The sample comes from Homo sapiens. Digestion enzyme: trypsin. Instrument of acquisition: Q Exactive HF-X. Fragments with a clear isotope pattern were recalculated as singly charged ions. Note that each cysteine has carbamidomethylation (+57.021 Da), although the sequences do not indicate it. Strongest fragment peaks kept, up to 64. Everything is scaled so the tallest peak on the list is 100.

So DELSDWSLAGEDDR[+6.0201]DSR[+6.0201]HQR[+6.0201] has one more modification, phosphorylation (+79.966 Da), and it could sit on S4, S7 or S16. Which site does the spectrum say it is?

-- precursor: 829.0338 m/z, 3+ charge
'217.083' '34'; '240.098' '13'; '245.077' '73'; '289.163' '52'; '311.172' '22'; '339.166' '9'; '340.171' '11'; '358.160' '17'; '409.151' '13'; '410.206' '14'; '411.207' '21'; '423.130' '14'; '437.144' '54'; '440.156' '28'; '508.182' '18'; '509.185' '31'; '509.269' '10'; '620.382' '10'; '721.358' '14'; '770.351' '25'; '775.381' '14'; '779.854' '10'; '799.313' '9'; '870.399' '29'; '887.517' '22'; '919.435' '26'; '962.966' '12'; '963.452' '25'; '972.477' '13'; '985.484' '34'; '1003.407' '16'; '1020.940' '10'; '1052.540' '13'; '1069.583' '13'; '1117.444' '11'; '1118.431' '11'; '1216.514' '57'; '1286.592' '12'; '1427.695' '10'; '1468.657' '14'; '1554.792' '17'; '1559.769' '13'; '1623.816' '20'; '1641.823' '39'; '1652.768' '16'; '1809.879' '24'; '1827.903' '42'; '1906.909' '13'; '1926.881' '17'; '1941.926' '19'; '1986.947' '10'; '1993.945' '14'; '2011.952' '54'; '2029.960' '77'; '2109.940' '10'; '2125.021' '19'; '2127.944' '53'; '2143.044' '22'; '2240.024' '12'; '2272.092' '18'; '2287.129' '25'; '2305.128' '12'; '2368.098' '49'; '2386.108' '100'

The residue carrying it is S16: DELSDWSLAGEDDR[+6.0201]DS[+79.9663]R[+6.0201]HQR[+6.0201]. The fragment evidence, y12(2+) at 770.351, y11 at 1468.657 and y13 at 1652.768, agrees with S16 but not with S7. Putting the modification on S16 matches y12(2+) at 770.351, y14(2+) at 870.399 and y15(2+) at 963.452; putting it on S4 does not.

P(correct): 0.99
Fragment ions:
m/z 217.083: a2
m/z 245.077: b2
m/z 358.160: b3
m/z 721.358: y12-H3PO4(2+)
m/z 770.351: y12(2+)
m/z 775.381: y5
m/z 870.399: y14(2+)
m/z 963.452: y15(2+)
m/z 1020.940: y16(2+)
m/z 1052.540: y7
m/z 1069.583: y8-H3PO4
m/z 1468.657: y11
m/z 1554.792: y13-H3PO4
m/z 1641.823: y14-H3PO4
m/z 1652.768: y13
m/z 1827.903: y15-H3PO4
m/z 2029.960: y17-H3PO4
m/z 2109.940: y17-H2O
m/z 2127.944: y17
m/z 2143.044: y18-H3PO4
m/z 2272.092: y19-H3PO4